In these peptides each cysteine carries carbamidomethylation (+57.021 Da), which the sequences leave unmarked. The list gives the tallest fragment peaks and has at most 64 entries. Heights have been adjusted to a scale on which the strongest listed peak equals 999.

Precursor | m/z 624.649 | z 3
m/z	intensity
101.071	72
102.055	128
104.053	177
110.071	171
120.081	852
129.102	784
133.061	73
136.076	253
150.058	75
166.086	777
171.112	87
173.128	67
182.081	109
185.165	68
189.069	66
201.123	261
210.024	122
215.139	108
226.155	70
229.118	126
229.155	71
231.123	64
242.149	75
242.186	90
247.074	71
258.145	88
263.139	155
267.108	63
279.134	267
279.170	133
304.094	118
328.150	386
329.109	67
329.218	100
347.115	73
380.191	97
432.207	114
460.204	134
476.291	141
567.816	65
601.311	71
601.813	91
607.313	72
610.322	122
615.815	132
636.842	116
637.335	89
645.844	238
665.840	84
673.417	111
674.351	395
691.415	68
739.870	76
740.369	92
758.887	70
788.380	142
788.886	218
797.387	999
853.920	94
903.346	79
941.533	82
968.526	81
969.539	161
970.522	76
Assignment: KLSPKHPESNTAGMDIF
Est. probability: 99%
Close rivals: none
Formula: C82H130N22O26S
Calculated monoisotopic mass: 1870.9247 Da
Taxon: Homo sapiens
Neutral mass: 1870.925 Da
Ion assignments:
ion	m/z
imm. E	102.055
imm. M	104.053
imm. H	110.071
imm. F	120.081
y1	166.086
LS-CO internal	173.128
GM internal	189.069
LS internal	201.123
PK internal	226.155
DI internal	229.118
b2	242.186
MD internal	247.074
y2	279.170
GMD internal	304.094
b3	329.218
b11-H2O^2	601.311
b11-NH3^2	601.813
b11^2	610.322
b12-H2O^2	636.842
b12-NH3^2	637.335
b12^2	645.844
b13-NH3^2	665.840
b6-H2O	673.417
b13^2	674.351
b6	691.415
b14^2	739.870
b14^2+i	740.369
b15-H2O^2	788.380
b15-H2O^2+i	788.886
b15^2	797.387
b16^2	853.920

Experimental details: Sample organism: Homo sapiens. Recorded for this sample: material: prefrontal cortex, sarkosyl-insoluble filament extract; clinical group: FTLD-TDP type C; extract: sarkosyl-insoluble, chymotrypsin digest; fraction: 1. Digest: chymotrypsin. Fragment spectra were generated by HCD and measured on Q Exactive Plus.